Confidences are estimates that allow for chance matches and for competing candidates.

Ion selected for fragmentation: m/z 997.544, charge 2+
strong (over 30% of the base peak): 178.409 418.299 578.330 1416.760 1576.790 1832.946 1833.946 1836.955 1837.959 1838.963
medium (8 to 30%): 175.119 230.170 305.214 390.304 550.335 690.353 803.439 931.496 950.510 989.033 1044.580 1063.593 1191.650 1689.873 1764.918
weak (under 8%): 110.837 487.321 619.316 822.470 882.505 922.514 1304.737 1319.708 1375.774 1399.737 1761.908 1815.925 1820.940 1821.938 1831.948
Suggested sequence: (tmtpro)-LC(cam)PQFLQLASANTAR, very high, 99%
PTMs: a TMTpro tag on the N-terminus and carbamidomethylation on C2; Formula: C81[13C]7H145N23[15N]2O25S; Calculated monoisotopic mass: 1993.0740 Da; Share of listed intensity explained: 56%; Cleavages seen: 10 of 14; From protein: STAM-binding protein (STAMBP, O95630); Location: 263-277; Taxon: Homo sapiens; Neutral mass: 1993.073 Da
Assignments:
y1 +R	175.119
y6	619.316
y7 +A	690.353
y9 +QL	931.496
y10 +L	1044.580
y12 +QF	1319.708
y13 +P	1416.760
y14 +C(cam)	1576.790
b1 +(tmtpro)-L	418.299
b2 +C(cam)	578.330
b4 +PQ	803.439
b5 +F	950.510
b6 +L	1063.593
b7 +Q	1191.650
b8 +L	1304.737
b9 +A	1375.774
y13-NH3	1399.737
a1	390.304
a2	550.335
a5	922.514
precursor-NH3^2+	989.033
whole tag	305.214

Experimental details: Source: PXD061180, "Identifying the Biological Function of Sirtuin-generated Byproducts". Sample source (organism): Homo sapiens. Conditions of this sample: strain: HCT116; material: cell lysate; extract: soluble fraction after 48-58 °C heat gradient; multiplexed treatments: water control, O-acetyl-ADP-ribose, ADP-ribose, nicotinamide, NAD, AMP (1 mM each). Digestion: trypsin. Instrument: Orbitrap Fusion Lumos; fragmentation: HCD.